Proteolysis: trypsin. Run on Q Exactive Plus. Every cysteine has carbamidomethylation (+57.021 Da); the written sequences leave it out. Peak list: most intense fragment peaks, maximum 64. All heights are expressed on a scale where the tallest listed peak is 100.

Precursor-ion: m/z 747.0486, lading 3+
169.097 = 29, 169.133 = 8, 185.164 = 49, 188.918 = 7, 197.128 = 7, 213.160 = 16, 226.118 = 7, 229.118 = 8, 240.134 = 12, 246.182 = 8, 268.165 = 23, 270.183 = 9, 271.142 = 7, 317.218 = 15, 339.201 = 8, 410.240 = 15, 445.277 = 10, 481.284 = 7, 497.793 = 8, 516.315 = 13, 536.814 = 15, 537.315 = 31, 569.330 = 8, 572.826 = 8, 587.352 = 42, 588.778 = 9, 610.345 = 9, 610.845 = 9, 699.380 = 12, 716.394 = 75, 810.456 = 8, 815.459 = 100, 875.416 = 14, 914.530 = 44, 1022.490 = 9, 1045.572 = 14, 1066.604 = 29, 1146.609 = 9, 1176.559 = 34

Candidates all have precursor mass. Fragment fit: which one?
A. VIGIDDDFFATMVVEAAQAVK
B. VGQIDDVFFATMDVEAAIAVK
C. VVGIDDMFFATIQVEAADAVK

A, that is, VIGIDDDFFATMVVEAAQAVK. How many b and y ions match? 14 for A, 2 for B and 2 for C.

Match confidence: 99%
Fragment matches: 185.164 (a2), 213.160 (b2), 229.118 (internal ID), 246.182 (y2), 270.183 (b3), 271.142 (internal AAQ), 317.218 (y3), 445.277 (y4), 516.315 (y5), 587.352 (y6), 716.394 (y7), 815.459 (y8), 875.416 (b8), 914.530 (y9), 1022.490 (b9), 1045.572 (y10), 1146.609 (y11), 1176.559 (b11-H2O)